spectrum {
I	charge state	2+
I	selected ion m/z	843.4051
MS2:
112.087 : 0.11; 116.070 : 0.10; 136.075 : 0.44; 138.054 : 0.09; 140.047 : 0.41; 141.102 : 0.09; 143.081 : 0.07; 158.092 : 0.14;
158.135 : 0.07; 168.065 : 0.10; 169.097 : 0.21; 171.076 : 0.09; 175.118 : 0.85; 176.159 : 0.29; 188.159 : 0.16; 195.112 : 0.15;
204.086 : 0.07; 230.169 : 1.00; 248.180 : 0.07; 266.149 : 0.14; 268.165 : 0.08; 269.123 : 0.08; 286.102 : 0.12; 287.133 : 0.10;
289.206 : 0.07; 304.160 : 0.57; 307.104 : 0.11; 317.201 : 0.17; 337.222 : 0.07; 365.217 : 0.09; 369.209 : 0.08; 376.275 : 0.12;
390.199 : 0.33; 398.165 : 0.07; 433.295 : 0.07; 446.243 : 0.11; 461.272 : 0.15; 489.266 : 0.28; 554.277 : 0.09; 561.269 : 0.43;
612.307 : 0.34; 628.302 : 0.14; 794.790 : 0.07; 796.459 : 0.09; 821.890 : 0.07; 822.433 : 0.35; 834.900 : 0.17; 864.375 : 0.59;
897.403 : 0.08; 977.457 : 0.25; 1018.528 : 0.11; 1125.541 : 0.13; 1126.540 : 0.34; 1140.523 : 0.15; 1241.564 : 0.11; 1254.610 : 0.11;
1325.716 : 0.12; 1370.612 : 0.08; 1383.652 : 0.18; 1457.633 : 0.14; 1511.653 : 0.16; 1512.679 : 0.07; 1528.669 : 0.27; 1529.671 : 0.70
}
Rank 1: (tmt)-SEDSTDLYLEER (99%)
Modified residues: a TMT 6/10/11-plex tag on the N-terminus
Calculated mass: 1684.7995 Da
Precursor error: -2.3 ppm
Share of listed intensity explained: 43%
Measured neutral mass: 1684.796 Da
Order not shown by the fragments: S4-D6, L9-E10
Identified fragments: {"112.087": "R-NH3 immonium", "136.075": "Y immonium", "158.092": "y1-NH3", "175.118": "y1", "230.169": "cleaved tag", "287.133": "y2-NH3", "289.206": "a1", "304.160": "y2", "317.201": "b1", "446.243": "b2", "561.269": "b3", "822.433": "y6", "864.375": "b6", "977.457": "b7", "1125.541": "y9", "1140.523": "b8"}

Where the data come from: Origin (species): Nematostella vectensis. Sample conditions: material: decellularized mesoglea (extracellular matrix). Peptides were produced with trypsin as the protease. Note that the instrument was Q Exactive.